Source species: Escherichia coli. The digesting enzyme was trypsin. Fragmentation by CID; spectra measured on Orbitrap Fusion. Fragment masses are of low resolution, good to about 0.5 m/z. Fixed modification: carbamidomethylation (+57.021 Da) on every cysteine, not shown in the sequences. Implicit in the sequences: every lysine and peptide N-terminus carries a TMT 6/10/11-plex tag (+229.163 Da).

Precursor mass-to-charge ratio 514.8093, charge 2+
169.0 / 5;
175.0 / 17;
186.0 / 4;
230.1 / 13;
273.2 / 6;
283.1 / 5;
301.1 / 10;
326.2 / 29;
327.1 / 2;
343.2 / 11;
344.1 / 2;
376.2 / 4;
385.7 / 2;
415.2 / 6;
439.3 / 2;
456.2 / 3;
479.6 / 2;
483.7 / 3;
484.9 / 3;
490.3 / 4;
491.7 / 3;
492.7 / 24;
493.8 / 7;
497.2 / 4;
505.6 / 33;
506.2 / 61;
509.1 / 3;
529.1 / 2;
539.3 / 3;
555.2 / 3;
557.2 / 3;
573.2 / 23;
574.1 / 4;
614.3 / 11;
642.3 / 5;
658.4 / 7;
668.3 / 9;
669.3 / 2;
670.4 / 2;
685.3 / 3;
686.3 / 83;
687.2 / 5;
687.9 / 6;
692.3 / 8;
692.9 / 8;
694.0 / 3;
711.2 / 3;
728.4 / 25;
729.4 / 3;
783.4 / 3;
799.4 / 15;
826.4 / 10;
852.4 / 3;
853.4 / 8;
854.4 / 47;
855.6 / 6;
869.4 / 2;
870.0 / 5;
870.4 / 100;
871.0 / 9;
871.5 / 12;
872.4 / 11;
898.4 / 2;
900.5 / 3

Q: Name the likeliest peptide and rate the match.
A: ANGTLPAR (high)

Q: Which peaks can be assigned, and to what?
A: 175.0 [y1+], 343.2 [y3+], 456.2 [y4+], 557.2 [y5+], 614.3 [y6+], 728.4 [y7+], 301.1 [b1+], 415.2 [b2+], 573.2 [b4+], 686.3 [b5+], 783.4 [b6+], 854.4 [b7+], 326.2 [y3-NH3+], 439.3 [y4-NH3+], 539.3 [y5-H2O+], 555.2 [b4-H2O+], 668.3 [b5-H2O+], 273.2 [a1+], 658.4 [a5+], 826.4 [a7+], 506.2 [prec-H2O++], 574.1 [b4+ M+1], 687.2 [b5+ M+1], 729.4 [y7+ M+1], 855.6 [b7+ M+1]

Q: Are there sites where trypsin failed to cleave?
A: It has none.

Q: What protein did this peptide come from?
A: Altronate oxidoreductase (uxaB, P0A6L8), residues 381 to 388.

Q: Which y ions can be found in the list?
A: y1, y3, y4, y5, y6 and y7.

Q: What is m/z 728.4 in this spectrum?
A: mz=728.4; ion=y7+; description=the last 7 residues (NGTLPAR), charge 1+